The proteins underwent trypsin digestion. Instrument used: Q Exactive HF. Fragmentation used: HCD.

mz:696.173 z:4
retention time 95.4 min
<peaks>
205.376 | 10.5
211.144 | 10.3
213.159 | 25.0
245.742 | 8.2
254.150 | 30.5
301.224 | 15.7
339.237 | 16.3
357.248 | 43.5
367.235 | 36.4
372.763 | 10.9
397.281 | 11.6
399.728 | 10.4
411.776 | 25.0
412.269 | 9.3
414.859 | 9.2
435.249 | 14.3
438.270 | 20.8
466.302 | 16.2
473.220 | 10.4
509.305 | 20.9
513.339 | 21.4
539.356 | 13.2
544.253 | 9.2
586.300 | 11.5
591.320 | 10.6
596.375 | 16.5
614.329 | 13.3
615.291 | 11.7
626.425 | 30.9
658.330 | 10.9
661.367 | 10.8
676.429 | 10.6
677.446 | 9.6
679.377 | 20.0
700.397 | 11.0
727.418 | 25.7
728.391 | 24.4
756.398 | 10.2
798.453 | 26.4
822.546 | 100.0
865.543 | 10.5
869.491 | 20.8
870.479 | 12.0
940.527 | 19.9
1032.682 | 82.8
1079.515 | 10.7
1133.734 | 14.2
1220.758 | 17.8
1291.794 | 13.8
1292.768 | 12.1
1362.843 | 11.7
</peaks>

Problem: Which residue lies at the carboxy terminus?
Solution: Lysine (K).

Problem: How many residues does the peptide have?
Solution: 30 residues.

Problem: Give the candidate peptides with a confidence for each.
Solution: VIIAAAGMAAALPGVIAASTPLPVIGVPIK
ID confidence: 0.99

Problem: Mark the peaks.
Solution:
822.546	y8
1032.682	y10
357.248	y3
367.235	internal LPGV
626.425	y6
254.150	internal PGV
798.453	b9
727.418	b8
213.159	b2
411.776	y8++
513.339	y5
509.305	internal PGVIAA
869.491	b10
438.270	internal PGVIA
940.527	b11
1220.758	y12
596.375	b7
339.237	y3-H2O
466.302	internal PVIGV
1133.734	y11
1291.794	y13
539.356	b6
1362.843	y14
397.281	b4
211.144	internal LP